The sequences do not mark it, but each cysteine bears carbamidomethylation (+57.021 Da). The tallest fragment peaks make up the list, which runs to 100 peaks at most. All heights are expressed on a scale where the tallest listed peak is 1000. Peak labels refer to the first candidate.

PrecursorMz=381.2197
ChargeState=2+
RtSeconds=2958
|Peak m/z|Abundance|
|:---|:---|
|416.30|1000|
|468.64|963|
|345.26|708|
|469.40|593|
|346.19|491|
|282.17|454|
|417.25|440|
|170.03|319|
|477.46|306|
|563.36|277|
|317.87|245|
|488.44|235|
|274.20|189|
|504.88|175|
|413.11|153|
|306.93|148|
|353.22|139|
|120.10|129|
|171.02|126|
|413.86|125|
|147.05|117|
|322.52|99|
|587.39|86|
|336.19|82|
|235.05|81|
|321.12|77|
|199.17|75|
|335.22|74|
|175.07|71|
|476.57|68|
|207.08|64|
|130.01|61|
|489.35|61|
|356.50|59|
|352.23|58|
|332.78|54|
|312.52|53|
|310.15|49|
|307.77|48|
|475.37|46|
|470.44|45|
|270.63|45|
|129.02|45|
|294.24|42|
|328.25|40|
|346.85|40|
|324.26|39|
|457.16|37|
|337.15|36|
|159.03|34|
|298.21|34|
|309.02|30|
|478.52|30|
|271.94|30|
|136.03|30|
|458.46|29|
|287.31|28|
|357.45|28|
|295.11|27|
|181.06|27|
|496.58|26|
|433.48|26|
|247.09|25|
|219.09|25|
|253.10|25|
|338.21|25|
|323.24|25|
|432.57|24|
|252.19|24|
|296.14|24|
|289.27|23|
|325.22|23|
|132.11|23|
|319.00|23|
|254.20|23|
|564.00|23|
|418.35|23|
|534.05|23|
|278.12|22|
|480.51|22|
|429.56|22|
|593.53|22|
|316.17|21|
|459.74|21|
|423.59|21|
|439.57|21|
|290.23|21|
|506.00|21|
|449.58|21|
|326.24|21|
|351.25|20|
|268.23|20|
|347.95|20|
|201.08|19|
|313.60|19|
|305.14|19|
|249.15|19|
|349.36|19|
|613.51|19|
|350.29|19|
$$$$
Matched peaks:
- y1, 175.07
- y2, 274.20
- y3, 345.26
- y4, 416.30
- y5, 563.36
- y5^2+, 282.17
- y6^2+, 317.87
- b2, 199.17
- b6, 587.39
- immonium F, 120.10
Proposed peptide: (fo)-VAFAAVR, probability 90%
PTMs: formylation on the N-terminus
Elemental formula: C35H56N10O9
Mass error: +2.2 ppm
Intensity explained: 32%
Cleavages seen: 6 of 6
Measured neutral mass: 760.425 Da
Order not fixed by the main ion series: none

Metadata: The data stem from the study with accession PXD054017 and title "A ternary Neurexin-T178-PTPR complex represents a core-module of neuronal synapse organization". Organisms in this study: Mus musculus and Rattus norvegicus. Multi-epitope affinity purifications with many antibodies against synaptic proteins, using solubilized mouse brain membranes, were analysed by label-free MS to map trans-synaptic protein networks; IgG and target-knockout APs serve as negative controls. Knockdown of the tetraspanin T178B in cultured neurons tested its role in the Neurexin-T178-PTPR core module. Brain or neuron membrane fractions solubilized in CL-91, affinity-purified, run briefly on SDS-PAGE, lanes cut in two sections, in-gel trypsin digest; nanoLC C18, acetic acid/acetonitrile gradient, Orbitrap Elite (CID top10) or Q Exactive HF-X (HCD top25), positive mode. The sample: material: brain membrane fraction; treatment: affinity purification with anti-NRX1-3; method: Orbitrap Elite, CID top10. Protease: trypsin. How were the ions fragmented? By CID. Fragment masses are of low resolution, good to about 0.5 m/z.